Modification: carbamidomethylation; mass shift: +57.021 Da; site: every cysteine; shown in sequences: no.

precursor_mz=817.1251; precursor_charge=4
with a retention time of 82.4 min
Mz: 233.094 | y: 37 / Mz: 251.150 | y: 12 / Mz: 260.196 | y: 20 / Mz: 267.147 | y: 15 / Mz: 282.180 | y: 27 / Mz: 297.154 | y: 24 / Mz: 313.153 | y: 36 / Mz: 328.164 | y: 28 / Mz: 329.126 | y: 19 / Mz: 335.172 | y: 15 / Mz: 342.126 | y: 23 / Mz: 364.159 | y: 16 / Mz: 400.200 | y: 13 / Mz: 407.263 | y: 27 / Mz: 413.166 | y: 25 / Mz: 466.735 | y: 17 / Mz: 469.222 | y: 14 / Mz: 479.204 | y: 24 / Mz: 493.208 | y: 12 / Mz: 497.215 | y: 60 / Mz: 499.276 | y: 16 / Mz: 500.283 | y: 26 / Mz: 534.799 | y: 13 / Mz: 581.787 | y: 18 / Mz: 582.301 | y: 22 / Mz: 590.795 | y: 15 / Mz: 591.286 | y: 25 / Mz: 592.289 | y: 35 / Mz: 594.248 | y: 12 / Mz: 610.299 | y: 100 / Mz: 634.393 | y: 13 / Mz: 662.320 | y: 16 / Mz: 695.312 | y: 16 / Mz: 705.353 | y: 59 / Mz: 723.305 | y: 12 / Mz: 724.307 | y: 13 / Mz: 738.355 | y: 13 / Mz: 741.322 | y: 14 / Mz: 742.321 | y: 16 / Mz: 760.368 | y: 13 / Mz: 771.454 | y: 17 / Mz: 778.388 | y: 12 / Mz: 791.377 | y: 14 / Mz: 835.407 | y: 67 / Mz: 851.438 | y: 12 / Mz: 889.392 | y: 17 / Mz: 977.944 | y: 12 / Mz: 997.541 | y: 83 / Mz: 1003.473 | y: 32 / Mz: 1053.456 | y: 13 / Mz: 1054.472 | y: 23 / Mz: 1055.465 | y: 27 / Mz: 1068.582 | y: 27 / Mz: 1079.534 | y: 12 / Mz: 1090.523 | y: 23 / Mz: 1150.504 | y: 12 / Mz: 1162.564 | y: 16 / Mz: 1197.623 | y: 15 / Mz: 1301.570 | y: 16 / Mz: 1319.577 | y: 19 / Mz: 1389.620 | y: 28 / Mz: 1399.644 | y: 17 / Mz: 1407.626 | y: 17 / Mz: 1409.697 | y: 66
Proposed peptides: {"EMVHIPAGPFTMGSNDGDPDEAPEHQVFLK": "99%"}
Calculated mass: 3264.4856 Da; Bond coverage: 17 of 29; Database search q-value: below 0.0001; Organism: Nitrospira moscoviensis; Measured neutral mass: 3264.471 Da; Order taken from the database: E1-H4, P6-A7, G13-D16, G17-D18, P19-D20, P23-E24, Q26-V27, L29-K30
Peaks accounted for: y2 +LK 260.196, y3 +F 407.263, y5 +QV 634.393, y6 +H 771.454, y8 +PE 997.541, y8²⁺ 499.276, y9 +A 1068.582, y9²⁺ 534.799, y10 +E 1197.623, y12 +PD 1409.697, y12²⁺ 705.353, y14²⁺ +GD 791.377, y18²⁺ 977.944, b4 497.215, b5 +I 610.299, b7 +PA 778.388, b8 +G 835.407, b9²⁺ +P 466.735, b10 +F 1079.534, b11²⁺ +T 590.795, y25-H2O²⁺ 1319.577, b4-H2O 479.204, b5-H2O 592.289, b7-H2O 760.368, b11-H2O 1162.564, b11-H2O²⁺ 581.787, a2 233.094, a4 469.222, a5 582.301, internal HI 251.150, internal IPA 282.180, internal PDE 342.126, internal PEH 364.159, internal PDEA 413.166, internal PEHQV 591.286, internal PEHQVF 738.355

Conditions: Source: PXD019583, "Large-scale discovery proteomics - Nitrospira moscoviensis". Taxon: Nitrospira moscoviensis. The digestion used trypsin. The mass spectrometer used for acquisition was Q Exactive.